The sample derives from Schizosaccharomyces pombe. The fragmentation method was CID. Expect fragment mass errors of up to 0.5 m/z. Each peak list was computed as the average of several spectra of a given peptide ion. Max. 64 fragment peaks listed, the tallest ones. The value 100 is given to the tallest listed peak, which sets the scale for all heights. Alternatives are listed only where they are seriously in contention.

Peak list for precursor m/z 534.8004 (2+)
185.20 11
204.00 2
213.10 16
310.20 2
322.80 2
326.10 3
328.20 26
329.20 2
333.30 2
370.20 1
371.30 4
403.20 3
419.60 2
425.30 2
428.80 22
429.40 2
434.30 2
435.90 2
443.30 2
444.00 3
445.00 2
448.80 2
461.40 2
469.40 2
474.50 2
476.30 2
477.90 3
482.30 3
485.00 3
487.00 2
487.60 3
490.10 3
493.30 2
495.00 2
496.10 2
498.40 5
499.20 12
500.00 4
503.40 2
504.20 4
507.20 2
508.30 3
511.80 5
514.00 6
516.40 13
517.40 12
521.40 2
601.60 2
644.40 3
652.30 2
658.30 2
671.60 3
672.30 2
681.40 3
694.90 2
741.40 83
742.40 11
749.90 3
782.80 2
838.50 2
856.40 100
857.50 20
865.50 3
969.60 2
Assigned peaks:
185.20: a2
213.10: b2
328.20: b3
371.30: y7^2
428.80: y8^2
644.40: y6
741.40: y7
742.40: y7 isotope
856.40: y8
857.50: y8 isotope
865.50: b8
Proposed peptide: VLDPIPTEGK
P(correct): 0.99
Modified residues: none
Molecular formula: C48H81N11O16